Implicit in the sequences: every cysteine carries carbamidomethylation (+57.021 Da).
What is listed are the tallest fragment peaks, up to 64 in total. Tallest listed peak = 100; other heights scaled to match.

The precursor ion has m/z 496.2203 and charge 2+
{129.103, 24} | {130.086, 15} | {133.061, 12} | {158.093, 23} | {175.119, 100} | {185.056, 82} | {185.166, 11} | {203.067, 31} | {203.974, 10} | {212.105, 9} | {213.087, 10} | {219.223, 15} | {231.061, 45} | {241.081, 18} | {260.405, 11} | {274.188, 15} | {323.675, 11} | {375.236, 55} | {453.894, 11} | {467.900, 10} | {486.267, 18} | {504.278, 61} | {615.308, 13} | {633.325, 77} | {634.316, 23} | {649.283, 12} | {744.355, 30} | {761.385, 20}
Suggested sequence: DDQEETVR (firm)
Formula: C38H62N12O19 | Calculated mass: 990.4254 Da | Bonds covered: 6 of 7 | Protein match: Adenylate kinase (adk, B4F1Q2) | Organism: Proteus mirabilis | Observed mass: 990.426 Da | Order taken from the database: none
Identified fragments: y1 = 175.12; y5 = 633.33; y4 = 504.28; y3 = 375.24; b2 = 231.06; a2 = 203.07; y6-NH3 = 744.36; y1-NH3 = 158.09; y6 = 761.39; y4-H2O = 486.27; y2 = 274.19; y5-H2O = 615.31

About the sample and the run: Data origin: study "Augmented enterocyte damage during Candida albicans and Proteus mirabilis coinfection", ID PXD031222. Organisms in this study: Candida albicans and Proteus mirabilis HI4320. The sample: strain: HI4320; medium: KBM cell culture medium; treatment: none (unconditioned medium); time: 5 h. The proteins had been digested by trypsin. Acquisition instrument: Q Exactive HF.